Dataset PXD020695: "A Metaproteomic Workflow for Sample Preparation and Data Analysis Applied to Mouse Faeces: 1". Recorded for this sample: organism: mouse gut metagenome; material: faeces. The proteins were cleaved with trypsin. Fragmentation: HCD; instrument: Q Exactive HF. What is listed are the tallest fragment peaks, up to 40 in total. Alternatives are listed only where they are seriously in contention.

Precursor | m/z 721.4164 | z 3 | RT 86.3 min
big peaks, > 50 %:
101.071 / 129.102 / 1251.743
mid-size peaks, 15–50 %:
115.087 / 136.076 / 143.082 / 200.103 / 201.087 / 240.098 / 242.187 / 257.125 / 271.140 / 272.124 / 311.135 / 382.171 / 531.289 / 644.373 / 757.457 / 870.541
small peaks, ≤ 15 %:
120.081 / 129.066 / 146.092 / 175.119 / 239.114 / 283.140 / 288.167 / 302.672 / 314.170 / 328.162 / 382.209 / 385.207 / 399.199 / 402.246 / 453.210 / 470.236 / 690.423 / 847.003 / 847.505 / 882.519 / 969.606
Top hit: AAQQAAELKPGQVLLLENLR
Certainty: 99%
Molecular formula: C95H164N28O29; Monoisotopic mass: 2161.2219 Da; Backbone bonds with an ion: 13 of 19
Annotated peaks:
- y1, 175.119
- y3, 402.246
- y4, 531.289
- y5, 644.373
- y6, 757.457
- y7, 870.541
- y8, 969.606
- y11, 1251.743
- y12 2+, 690.423
- y15 2+, 847.003
- y16 2+, 882.519
- b2, 143.082
- b3, 271.140
- b4, 399.199
- b5, 470.236
- b4-NH3, 382.171
- b5-NH3, 453.210
- a2, 115.087
- int AQ, 200.103
- int AE, 201.087
- int LK, 242.187
- int QQ, 257.125
- int AAE, 272.124
- int PGQ, 283.140
- int AEL, 314.170
- int AQQ, 328.162
- int PGQV, 382.209
- int AAEL, 385.207
- imm(Q), 101.071
- y15 2+ M+1, 847.505